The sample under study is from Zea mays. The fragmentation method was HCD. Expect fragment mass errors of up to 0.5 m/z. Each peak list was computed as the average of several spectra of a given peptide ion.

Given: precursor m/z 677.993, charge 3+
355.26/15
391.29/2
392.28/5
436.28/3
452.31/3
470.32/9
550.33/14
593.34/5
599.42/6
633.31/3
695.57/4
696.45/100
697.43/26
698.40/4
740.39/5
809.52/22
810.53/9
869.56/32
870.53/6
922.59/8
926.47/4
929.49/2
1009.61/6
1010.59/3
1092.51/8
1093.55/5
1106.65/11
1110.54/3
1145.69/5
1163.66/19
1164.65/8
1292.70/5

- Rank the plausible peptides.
  1. YIDSNFEGPSLLPEDHAK - 0.99

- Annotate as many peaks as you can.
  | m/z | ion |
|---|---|
| 355.26 | y3 +HAK |
| 470.32 | y4 +D |
| 599.42 | y5 +E |
| 696.45 | y6 +P |
| 809.52 | y7 +L |
| 922.59 | y8 +L |
| 1009.61 | y9 +S |
| 1106.65 | y10 +P |
| 1163.66 | y11 +G |
| 1292.70 | y12 +E |
| 392.28 | b3 +YID |
| 593.34 | b5 +SN |
| 740.39 | b6 +F |
| 926.47 | b8 +EG |
| 1110.54 | b10 +PS |
| 452.31 | y4-H2O |
| 1145.69 | y11-H2O |
| 1092.51 | b10-H2O |
| 869.56 | b7 or y16-H2O^2 |
| 697.43 | y6+i |
| 810.53 | y7+i |
| 1010.59 | y9+i |
| 1164.65 | y11+i |

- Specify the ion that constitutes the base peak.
  Ion y6 is the peak at m/z 696.45: the last 6 residues (PEDHAK), charge 1+.

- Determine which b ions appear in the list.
  b3, b5, b6, b8 and b10.